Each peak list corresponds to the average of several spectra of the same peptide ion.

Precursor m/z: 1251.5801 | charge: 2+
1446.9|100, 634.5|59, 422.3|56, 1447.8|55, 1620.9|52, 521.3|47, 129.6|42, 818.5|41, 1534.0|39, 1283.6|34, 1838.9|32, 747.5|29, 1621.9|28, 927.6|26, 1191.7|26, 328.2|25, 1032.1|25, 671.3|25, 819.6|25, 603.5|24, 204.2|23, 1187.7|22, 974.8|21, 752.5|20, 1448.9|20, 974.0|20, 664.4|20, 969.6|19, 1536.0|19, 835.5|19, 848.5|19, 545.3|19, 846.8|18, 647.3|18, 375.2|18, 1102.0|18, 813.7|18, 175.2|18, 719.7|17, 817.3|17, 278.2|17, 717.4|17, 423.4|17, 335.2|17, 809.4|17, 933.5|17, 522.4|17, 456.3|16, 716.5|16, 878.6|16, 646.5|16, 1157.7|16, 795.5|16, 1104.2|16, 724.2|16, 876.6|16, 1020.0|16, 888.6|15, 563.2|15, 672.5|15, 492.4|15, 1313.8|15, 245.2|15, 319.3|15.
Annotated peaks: 278.2: y2; 335.2: y3; 422.3: y4; 521.3: y5; 634.5: y6; 747.5: y7; 818.5: y8; 974.8: y10; 1191.7: y12; 1446.9: y15; 724.2: y15++; 1534.0: y16; 1620.9: y17; 876.6: y18++; 1838.9: y19; 245.2: b2; 563.2: b5; 664.4: b6; 969.6: b9; 375.2: b3-NH3; 545.3: b5-H2O; 646.5: b6-H2O; 647.3: b6-NH3; 1283.6: a13; 423.4: y4 isotope; 522.4: y5 isotope; 819.6: y8 isotope; 1447.8: y15 isotope; 1621.9: y17 isotope
Suggested sequence: MLM[Oxidation]NGTSMSSPSAC[Carbamidomethyl]GGVALLVSGMK
Match confidence: strong, 95%
Modified residues: oxidation on M3 and carbamidomethylation on C14
Calculated mass: 2501.1456 Da
Explained intensity: 57%
Bond coverage: 16 of 24

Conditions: Sample origin: Zea mays. Dissociation method: HCD. Low-resolution MS/MS; allow 0.5 m/z on fragment masses.